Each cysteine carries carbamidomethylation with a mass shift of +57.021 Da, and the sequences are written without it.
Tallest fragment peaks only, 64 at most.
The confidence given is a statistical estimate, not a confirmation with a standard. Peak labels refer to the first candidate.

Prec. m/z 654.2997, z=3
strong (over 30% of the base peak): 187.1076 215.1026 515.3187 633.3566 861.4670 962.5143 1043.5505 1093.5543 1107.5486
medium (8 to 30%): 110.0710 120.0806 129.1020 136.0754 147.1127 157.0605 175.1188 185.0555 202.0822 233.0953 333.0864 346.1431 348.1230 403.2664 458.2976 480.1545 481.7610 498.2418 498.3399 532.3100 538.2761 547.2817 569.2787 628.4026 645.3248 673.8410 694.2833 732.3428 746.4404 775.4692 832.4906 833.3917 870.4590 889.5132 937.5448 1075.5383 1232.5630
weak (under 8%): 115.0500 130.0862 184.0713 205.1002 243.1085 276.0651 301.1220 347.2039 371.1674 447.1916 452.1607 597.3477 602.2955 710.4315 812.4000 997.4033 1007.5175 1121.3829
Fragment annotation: imm. F = 120.0806 | y6 = 732.3428 | y7 = 833.3917 | y5 = 569.2787 | imm. Y = 136.0754 | y4 = 498.2418 | b5 = 694.2833 | imm. H = 110.0710 | y1 = 175.1188 | b8-H2O = 997.4033
Putative peptide: HTEYYFSSLTYAGEHR (fairly high, 90%)
Modifications: none
Chemical formula: C89H121N23O28
Cleavages seen: 6 of 15
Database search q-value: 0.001
Neutral mass: 1959.877 Da

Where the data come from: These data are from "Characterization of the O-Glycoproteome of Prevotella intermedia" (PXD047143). The sample material stems from Prevotella intermedia ATCC 25611 = DSM 20706. Recorded for this sample: strain: ATCC 25611. Enzyme: trypsin. Note that the instrument was Orbitrap Fusion Lumos.